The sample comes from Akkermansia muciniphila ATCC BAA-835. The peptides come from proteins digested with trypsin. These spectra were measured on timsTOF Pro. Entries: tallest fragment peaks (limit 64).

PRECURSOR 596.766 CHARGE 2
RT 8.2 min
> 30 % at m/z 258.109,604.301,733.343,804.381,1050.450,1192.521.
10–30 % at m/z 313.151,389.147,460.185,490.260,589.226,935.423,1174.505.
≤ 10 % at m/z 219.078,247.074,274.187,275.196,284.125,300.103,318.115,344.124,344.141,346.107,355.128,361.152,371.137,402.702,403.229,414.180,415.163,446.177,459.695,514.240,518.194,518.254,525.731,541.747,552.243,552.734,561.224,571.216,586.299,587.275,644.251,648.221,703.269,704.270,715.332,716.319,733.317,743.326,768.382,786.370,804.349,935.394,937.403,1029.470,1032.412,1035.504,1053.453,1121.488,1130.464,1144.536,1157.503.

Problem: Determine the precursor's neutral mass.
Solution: 1191.517 Da, obtained as 2 × (m/z − 1.00728).

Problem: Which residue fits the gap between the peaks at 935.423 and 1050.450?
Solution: The residue mass of aspartate (D) is 115.027, which matches the gap of 115.027.

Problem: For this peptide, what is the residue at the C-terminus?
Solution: Arginine (R)

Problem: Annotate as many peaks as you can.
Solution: 274.187 y2, 403.229 y3, 490.260 y4, 604.301 y5, 733.343 y6, 804.381 y7, 935.423 y8, 1050.450 y9, 525.731 y9++, 1121.488 y10, 258.109 b3, 389.147 b4, 460.185 b5, 589.226 b6, 703.269 b7, 586.299 y5-H2O, 587.275 y5-NH3, 715.332 y6-H2O, 716.319 y6-NH3, 786.370 y7-H2O, 552.243 y10-H2O++, 552.734 y10-NH3++, 371.137 b4-H2O, 571.216 b6-H2O, 361.152 a4, 1192.521 precursor, 219.078 int. DM-CO, 247.074 int. DM

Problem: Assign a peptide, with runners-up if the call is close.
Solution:
1. AADMAENSEVR	0.99

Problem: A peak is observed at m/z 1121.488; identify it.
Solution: What appears at m/z 1121.488 is y10, namely the last 10 residues (ADMAENSEVR), charge 1+.

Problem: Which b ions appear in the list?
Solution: b3, b4, b5, b6 and b7.

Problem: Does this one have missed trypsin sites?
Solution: There are none.

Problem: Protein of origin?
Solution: Proline--tRNA ligase (proS, B2UL92), residues 25 to 35.